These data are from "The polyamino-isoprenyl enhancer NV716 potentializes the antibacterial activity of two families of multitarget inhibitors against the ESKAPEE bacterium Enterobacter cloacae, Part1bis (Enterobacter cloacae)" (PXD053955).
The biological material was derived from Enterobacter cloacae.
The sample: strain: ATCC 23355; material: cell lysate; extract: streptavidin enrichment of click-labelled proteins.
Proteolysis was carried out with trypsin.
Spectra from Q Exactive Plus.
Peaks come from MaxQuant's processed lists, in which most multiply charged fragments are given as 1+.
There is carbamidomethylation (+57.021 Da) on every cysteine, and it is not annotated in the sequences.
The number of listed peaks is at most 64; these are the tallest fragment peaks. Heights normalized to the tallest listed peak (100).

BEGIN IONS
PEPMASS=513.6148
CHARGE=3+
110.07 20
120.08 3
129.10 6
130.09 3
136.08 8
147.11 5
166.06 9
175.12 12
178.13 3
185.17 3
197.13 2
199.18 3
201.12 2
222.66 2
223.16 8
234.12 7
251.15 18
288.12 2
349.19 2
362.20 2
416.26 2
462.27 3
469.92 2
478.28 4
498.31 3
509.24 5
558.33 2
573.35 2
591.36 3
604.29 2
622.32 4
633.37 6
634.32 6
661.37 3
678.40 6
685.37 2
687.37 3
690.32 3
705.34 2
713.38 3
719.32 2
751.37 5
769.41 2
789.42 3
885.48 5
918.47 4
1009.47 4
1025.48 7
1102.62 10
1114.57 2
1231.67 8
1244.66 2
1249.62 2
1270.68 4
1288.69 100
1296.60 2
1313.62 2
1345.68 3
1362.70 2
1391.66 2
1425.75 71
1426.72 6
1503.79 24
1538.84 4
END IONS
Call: LHGETVSLEELRR
Reliability: near certain
Other contenders: none found
Mods: none
Molecular formula: C65H111N21O22
Precursor error: +0.9 ppm
Intensity explained: 59%
Protein match: Glutamate racemase (murI, A0ABD0BIX1)
Position in protein: 173-185
Measured neutral mass: 1537.823 Da
Residues whose order the peaks leave open: T5-E9, L11-R12
Marked peaks: 175.12 is y1 +R, 222.66 is y3^2+ +LR, 573.35 is y4 +E, 1102.62 is y9, 1231.67 is y10 +E, 1288.69 is y11 +G, 1425.75 is y12 +H, 713.38 is y12^2+, 251.15 is b2 +LH, 685.37 is y5-NH3, 885.48 is y7-NH3, 1270.68 is y11-H2O, 223.16 is a2, 1538.84 is p, 201.12 is internal TV, 288.12 is internal GET, 110.07 is imm H